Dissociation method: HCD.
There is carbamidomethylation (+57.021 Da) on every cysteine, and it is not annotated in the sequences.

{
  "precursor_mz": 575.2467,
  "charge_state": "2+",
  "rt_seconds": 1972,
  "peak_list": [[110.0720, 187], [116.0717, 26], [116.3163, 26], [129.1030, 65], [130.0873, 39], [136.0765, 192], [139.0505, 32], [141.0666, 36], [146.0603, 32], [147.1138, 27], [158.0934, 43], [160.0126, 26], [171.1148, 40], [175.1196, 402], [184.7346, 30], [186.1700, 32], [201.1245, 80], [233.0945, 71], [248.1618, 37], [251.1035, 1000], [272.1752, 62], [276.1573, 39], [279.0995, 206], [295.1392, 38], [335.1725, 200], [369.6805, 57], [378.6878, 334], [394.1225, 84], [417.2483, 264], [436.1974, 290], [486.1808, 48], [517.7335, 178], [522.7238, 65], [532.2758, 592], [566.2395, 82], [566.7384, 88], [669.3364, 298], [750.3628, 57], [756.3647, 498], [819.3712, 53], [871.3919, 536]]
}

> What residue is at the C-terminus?
Arginine, R.

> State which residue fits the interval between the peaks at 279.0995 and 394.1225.
Measured gap 115.0230 versus residue mass 115.0269: a match to aspartate (D).

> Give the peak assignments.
[(175.1196, "y1"), (417.2483, "y3"), (532.2758, "y4"), (669.3364, "y5"), (335.1725, "y5^2"), (756.3647, "y6"), (378.6878, "y6^2"), (871.3919, "y7"), (436.1974, "y7^2"), (517.7335, "y8^2"), (279.0995, "b2"), (394.1225, "b3"), (158.0934, "y1-NH3"), (369.6805, "y6-H2O^2"), (251.1035, "a2"), (566.2395, "parent-H2O^2"), (566.7384, "parent-NH3^2"), (110.0720, "imm(H)"), (136.0765, "imm(Y)")]

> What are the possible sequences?
1. DYDSHDIER (0.99)

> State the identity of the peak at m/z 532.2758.
Ion y4 is the peak at m/z 532.2758: the last 4 residues (DIER), charge 1+.